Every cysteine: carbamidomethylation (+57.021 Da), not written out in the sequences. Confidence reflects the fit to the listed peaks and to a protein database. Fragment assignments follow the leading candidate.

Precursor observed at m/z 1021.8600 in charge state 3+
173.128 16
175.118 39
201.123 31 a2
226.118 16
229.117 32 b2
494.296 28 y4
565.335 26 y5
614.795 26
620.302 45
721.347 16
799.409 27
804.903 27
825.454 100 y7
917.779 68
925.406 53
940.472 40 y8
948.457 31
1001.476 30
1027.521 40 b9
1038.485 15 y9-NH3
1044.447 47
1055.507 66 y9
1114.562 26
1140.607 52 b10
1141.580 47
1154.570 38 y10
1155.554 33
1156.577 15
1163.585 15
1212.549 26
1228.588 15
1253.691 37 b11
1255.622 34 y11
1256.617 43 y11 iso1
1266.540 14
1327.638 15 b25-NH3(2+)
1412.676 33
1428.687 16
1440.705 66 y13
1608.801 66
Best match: N[Deamidated]IILEEGKEILVGDVGQTVDDPYATFVK (90%)
PTMs: deamidation on N1
Chemical formula: C138H219N31O47
Precursor error: -3.8 ppm
Backbone bonds with an ion: 12 of 27
Neutral mass: 3062.558 Da
Stretches of unproven order: N1-I2, I3-E9, V12-V15, G16-Q17, P22-Y23, T25-K28

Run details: Taxon: Homo sapiens. Sample conditions: material: monocyte culture supernatant (secretome); method: SDS-PAGE in-gel digest, nanoLC-MS/MS Q Exactive HCD, label-free. Enzyme used for proteolysis: trypsin. Peptide fragmentation: HCD.